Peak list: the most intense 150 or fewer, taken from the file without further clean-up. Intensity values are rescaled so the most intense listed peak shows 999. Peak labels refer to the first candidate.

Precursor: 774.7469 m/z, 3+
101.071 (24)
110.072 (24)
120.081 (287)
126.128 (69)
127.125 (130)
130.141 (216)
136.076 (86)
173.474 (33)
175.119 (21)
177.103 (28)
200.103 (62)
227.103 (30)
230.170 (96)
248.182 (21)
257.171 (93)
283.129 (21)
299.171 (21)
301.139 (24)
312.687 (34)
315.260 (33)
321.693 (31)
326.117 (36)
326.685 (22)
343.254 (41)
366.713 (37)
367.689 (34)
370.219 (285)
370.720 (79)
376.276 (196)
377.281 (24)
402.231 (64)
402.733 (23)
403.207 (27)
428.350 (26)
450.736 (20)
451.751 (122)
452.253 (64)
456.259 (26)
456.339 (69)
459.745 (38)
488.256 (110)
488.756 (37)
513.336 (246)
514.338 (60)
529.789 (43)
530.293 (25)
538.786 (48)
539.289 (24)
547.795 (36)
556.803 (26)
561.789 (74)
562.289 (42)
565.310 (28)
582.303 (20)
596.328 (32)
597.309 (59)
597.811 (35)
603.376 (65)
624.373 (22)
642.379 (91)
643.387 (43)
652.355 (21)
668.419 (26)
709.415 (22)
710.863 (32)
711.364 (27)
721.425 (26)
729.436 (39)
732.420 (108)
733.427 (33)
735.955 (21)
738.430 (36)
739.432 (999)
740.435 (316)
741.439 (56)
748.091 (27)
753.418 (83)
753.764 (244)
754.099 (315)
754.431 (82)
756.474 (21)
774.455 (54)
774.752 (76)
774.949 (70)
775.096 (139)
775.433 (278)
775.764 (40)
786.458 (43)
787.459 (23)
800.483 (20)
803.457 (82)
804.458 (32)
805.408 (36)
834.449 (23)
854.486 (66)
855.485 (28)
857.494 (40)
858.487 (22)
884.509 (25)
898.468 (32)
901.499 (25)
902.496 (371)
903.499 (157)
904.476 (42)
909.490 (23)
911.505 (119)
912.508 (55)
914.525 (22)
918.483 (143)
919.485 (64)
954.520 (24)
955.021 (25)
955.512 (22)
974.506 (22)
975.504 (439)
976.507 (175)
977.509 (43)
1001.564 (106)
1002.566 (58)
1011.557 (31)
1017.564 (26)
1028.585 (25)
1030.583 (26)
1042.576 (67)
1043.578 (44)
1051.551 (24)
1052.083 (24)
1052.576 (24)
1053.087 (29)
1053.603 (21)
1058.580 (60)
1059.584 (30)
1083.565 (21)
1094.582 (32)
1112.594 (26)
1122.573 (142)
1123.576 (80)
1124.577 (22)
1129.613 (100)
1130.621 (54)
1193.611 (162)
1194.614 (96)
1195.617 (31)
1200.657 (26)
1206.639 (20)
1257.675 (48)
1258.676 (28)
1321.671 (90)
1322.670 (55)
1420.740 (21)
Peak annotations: immonium Q 101.07 | immonium H 110.07 | immonium F 120.08 | reporter 126.13 | reporter 127.13 | reporter 130.14 | immonium Y 136.08 | internal AQ 200.10 | internal PE 227.10 | whole tag 230.17 | y2(2+) 257.17 | internal AQV 299.17 | y3-H2O(2+) 312.69 | a1 315.26 | y3(2+) 321.69 | b1 343.25 | y4(2+) 370.22 | y4(2+) 13C 370.72 | y1 376.28 | y1 13C 377.28 | y5(2+) 451.75 | y5(2+) 13C 452.25 | b2 456.34 | y2 513.34 | y2 13C 514.34 | y7-NH3(2+) 556.80 | y7(2+) 565.31 | b3 603.38 | y3-H2O 624.37 | y3 642.38 | y3 13C 643.39 | b4-CH4SO 668.42 | y4-H2O 721.43 | b4 732.42 | b4 13C 733.43 | y4 739.43 | y4 13C 740.44 | y4 13C2 741.44 | precursor-CH4SO(3+) 753.42 | precursor(3+) 774.75 | b5 803.46 | b5 13C 804.46 | b6-CH4SO 854.49 | b6-CH4SO 13C 855.49 | y5 902.50 | y5 13C 903.50 | b7-CH4SO 911.51 | b7-CH4SO 13C 912.51 | b6 918.48 | b6 13C 919.49 | b7 975.50 | b7 13C 976.51 | b7 13C2 977.51 | y6 1001.56 | y6 13C 1002.57 | b8-CH4SO 1058.58 | b8-CH4SO 13C 1059.58 | a8 1094.58 | y7-NH3 1112.59 | b8 1122.57 | b8 13C 1123.58 | b8 13C2 1124.58 | y7 1129.61 | y7 13C 1130.62 | b9 1193.61 | b9 13C 1194.61 | b9 13C2 1195.62 | y8 1200.66 | b10-CH4SO 1257.68 | b10-CH4SO 13C 1258.68 | b10 1321.67 | b10 13C 1322.67 | b11 1420.74
Suggested sequence: [TMT6plex]-IIM[Oxidation]EADGFAQVYPEHK[TMT6plex], 0.99
Modified residues: a TMT 6/10/11-plex tag on the N-terminus, oxidation on M3 and a TMT 6/10/11-plex tag on K16
Theoretical neutral mass: 2321.2131 Da
Explained intensity: 69%
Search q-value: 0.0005
Observed mass: 2321.219 Da
Order not fixed by the main ion series: none

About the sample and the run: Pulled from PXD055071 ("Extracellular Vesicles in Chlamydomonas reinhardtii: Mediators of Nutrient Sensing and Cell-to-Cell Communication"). Sampled organism(s): Chlamydomonas reinhardtii. Sample conditions: material: extracellular vesicles from culture medium. Proteins were subjected to digestion with trypsin. Instrument used: Orbitrap Fusion. Fragmentation used: HCD.